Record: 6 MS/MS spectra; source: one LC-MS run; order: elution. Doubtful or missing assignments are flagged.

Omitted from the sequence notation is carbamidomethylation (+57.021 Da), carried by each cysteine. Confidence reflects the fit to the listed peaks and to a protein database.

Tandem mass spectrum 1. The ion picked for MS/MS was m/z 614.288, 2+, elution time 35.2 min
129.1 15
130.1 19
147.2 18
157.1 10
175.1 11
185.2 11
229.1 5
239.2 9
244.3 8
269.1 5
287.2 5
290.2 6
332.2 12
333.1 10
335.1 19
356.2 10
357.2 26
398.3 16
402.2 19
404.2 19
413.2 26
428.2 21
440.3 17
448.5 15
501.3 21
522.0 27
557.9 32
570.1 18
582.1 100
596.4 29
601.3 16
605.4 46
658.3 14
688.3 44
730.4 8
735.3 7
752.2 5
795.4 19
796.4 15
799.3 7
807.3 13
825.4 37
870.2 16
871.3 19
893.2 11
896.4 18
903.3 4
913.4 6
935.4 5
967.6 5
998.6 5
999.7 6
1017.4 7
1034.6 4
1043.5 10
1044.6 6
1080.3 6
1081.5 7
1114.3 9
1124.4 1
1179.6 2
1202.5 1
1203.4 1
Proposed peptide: LAFAHSHECR (secure, 99%)
Modifications: only the fixed ones
Theoretical neutral mass: 1226.5615 Da
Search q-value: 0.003
Peak identities:
mz,ion
157.1,a2 or y1-H2O
175.1,y1
185.2,b2
332.2,b3
335.1,y2
404.2,y6-H2O^2
413.2,y6^2
557.9,y9^2
601.3,y4
605.4,precursor-H2O^2
688.3,y5
807.3,y6-H2O
825.4,y6
896.4,y7
1043.5,y8
1044.6,y8 13C

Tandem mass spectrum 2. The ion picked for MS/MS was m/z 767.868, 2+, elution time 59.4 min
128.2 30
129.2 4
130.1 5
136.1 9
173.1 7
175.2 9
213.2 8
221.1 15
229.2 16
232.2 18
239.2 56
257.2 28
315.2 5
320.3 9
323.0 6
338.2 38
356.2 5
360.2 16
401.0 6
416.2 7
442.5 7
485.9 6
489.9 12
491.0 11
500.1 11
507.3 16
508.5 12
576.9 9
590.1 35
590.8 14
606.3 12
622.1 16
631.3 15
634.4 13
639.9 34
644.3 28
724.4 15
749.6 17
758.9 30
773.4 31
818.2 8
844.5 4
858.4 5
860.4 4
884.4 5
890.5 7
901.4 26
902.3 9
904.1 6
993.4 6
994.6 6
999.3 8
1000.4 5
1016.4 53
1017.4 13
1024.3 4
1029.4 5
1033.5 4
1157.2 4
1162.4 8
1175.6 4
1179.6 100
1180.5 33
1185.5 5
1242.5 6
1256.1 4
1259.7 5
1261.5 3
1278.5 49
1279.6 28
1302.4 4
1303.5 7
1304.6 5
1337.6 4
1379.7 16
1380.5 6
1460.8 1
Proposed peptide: [+42.0106]-ITVYDQEHFQGR (favoured, 80%)
Peak identities:
mz,ion
128.2,a1
136.1,Imm-Y
175.2,y1
229.2,a2
232.2,y2
239.2,b2-H2O
257.2,b2
338.2,b3-H2O
356.2,b3
360.2,y3
507.3,y4
590.1,y9^2
606.3,a5
634.4,b5
639.9,y10^2
644.3,y5
758.9,precursor-H2O^2
773.4,y6
884.4,y7-NH3
901.4,y7
902.3,y7 13C
1016.4,y8
1017.4,y8 13C
1175.6,b9
1179.6,y9
1180.5,y9 13C
1261.5,y10-NH3
1278.5,y10
1279.6,y10 13C
1303.5,b10
1304.6,b10 13C
1379.7,y11
1380.5,y11 13C

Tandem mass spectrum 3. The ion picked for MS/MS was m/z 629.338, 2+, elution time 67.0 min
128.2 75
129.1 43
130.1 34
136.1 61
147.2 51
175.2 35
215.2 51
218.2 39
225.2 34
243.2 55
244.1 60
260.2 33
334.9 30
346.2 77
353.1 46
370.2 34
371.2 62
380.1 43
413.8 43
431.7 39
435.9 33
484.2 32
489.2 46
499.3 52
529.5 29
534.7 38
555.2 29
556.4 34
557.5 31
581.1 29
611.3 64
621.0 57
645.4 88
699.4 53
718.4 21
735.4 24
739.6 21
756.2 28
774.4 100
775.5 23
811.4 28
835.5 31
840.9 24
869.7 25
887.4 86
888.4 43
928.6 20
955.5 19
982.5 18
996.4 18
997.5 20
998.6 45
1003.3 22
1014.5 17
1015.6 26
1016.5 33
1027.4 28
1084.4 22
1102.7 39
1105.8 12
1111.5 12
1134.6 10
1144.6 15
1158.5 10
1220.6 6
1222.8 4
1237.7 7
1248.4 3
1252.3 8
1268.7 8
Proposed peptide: [+42.0106]-LSQLEGVNVEK (probable, 85%)
Modifications: acetylation on the N-terminus
Theoretical neutral mass: 1256.6612 Da
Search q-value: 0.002
Peak identities:
mz,ion
128.2,a1
147.2,y1
215.2,a2
225.2,b2-H2O
243.2,b2
353.1,b3-H2O
371.2,b3
484.2,b4
489.2,y4
645.4,y6
774.4,y7
775.5,y7 13C
887.4,y8
888.4,y8 13C
982.5,b9
997.5,y9-H2O
1015.6,y9
1102.7,y10
1111.5,b10

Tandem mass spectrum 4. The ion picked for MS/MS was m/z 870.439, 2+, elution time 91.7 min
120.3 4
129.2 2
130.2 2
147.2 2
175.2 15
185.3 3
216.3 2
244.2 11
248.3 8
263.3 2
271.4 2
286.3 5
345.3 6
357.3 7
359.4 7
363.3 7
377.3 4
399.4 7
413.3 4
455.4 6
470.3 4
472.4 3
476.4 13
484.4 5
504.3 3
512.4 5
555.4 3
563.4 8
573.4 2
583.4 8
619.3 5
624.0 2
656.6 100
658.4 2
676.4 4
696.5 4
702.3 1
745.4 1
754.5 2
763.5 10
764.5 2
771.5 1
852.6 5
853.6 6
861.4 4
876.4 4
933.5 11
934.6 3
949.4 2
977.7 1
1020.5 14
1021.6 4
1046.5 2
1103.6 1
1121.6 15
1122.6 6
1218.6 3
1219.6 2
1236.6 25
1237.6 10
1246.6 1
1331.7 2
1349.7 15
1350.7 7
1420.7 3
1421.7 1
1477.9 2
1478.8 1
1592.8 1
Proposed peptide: FN[+0.9840]GALDTSGLSLSVETK (probable, 95%)
Modifications: deamidation on N2
Theoretical neutral mass: 1738.8625 Da
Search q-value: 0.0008
Peak identities:
mz,ion
147.2,y1
248.3,y2
263.3,b2
363.3,a4
377.3,y3
476.4,y4
504.3,b5
563.4,y5
619.3,b6
658.4,y6-H2O
676.4,y6
702.3,b7-H2O
745.4,y7-H2O
763.5,y7
764.5,y7 13C
861.4,precursor-H2O^2
876.4,y8
933.5,y9
934.6,y9 13C
1020.5,y10
1021.6,y10 13C
1046.5,b11-H2O
1103.6,y11-H2O
1121.6,y11
1122.6,y11 13C
1218.6,y12-H2O
1236.6,y12
1237.6,y12 13C
1246.6,b13-H2O
1331.7,y13-H2O
1349.7,y13
1350.7,y13 13C
1420.7,y14
1421.7,y14 13C
1477.9,y15
1478.8,y15 13C

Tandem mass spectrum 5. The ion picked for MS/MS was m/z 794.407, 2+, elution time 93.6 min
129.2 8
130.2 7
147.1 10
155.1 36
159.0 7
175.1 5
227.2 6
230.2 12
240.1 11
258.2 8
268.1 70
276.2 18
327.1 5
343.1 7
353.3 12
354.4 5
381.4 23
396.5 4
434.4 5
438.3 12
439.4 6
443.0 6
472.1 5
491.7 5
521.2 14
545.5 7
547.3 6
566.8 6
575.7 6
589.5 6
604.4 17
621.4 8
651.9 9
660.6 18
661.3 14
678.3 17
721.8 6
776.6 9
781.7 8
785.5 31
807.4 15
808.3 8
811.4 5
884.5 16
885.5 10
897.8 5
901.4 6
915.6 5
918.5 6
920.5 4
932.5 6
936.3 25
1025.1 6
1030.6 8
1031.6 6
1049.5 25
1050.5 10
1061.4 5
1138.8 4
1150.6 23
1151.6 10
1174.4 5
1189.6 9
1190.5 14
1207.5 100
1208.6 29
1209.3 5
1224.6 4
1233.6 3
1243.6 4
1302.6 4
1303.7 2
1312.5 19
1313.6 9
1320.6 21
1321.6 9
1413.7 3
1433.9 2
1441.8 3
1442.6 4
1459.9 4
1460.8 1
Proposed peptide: [+26.0157]-AGLLGTLEEMRDEK (probable, 90%)
Modifications: an acetaldehyde adduct on the N-terminus
Theoretical neutral mass: 1586.7974 Da
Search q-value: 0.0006
Peak identities:
mz,ion
129.2,y1-H2O
147.1,y1
155.1,b2
240.1,a3
258.2,y2-H2O
268.1,b3
276.2,y2
353.3,a4
381.4,b4
438.3,b5
521.2,b6-H2O
547.3,y4
575.7,y9^2
604.4,y10^2
651.9,y11-H2O^2
661.3,y5-NH3 or y11^2
678.3,y5
785.5,precursor-H2O^2
807.4,y6
808.3,y6 13C
918.5,y7-H2O
936.3,y7
1049.5,y8
1050.5,y8 13C
1150.6,y9
1151.6,y9 13C
1189.6,y10-H2O
1190.5,y10-NH3
1207.5,y10
1208.6,y10 13C
1302.6,y11-H2O
1312.5,b12
1313.6,b12 13C
1320.6,y11
1321.6,y11 13C
1413.7,a13
1433.9,y12
1441.8,b13
1442.6,b13 13C

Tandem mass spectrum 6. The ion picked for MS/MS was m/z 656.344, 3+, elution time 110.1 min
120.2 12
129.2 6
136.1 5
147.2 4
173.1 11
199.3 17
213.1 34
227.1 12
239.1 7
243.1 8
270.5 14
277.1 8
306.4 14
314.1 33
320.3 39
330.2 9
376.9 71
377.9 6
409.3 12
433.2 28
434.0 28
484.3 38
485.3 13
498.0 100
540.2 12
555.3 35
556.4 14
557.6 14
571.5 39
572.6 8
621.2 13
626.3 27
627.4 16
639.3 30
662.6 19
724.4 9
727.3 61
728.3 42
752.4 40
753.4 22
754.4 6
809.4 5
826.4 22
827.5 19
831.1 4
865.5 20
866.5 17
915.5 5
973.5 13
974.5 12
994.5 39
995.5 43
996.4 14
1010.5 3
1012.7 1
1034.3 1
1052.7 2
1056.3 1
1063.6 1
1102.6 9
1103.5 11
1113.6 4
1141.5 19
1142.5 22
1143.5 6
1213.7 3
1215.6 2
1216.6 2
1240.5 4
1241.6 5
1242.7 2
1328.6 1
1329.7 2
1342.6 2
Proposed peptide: RDHMVLLEFVTAAGITHG (secure, 99%)
Modifications: none
Theoretical neutral mass: 1966.0095 Da
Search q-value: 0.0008
Peak identities:
mz,ion
120.2,Imm-F
129.2,a1
213.1,y2
243.1,y5^2
314.1,y3
320.3,b5^2
376.9,b6^2
409.3,b3
433.2,b7^2
484.3,y5
485.3,y5 13C
498.0,b8^2
540.2,b4
555.3,y6
556.4,y6 13C
571.5,b9^2
621.2,b10^2 or b5-H2O
626.3,y7
639.3,b5
662.6,b11-H2O^2
724.4,a6
727.3,y8
752.4,b6
753.4,b6 13C
826.4,y9
865.5,b7
973.5,y10
994.5,b8
1102.6,y11
1141.5,b9
1215.6,y12
1240.5,b10
1328.6,y13

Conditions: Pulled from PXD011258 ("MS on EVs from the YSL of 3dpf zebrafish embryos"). Organism: Danio rerio. The sample: material: extracellular vesicles. Proteolysis: trypsin. Precursors were fragmented using HCD; instrument: LTQ Orbitrap. The fragment scans are low resolution (about ±0.5 m/z).